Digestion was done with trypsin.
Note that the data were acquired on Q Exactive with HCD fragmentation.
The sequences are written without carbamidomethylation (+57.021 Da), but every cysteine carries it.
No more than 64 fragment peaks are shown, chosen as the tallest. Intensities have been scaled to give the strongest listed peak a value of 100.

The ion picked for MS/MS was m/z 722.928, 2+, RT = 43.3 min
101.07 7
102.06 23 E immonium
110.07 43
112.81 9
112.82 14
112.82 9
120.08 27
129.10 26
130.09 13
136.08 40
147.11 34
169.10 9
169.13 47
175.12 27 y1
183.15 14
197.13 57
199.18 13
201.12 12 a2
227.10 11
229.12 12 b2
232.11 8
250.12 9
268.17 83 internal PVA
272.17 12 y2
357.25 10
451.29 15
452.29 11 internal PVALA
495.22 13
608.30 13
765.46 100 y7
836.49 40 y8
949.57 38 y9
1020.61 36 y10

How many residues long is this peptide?
14 residues in total.

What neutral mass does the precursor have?
1443.841 Da; that is (m/z − 1.00728) times 2.

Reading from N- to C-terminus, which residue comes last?
Arginine, symbol R.

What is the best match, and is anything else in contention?
VEPVALAPSPVIPR
ID confidence: high
Alternative assignments: none found

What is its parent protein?
Transcription initiation factor TFIID subunit 3 (TAF3, Q5VWG9), residues 747 to 760.

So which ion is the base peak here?
The signal at m/z 765.46 is annotated y7: the last 7 residues (PSPVIPR), charge 1+.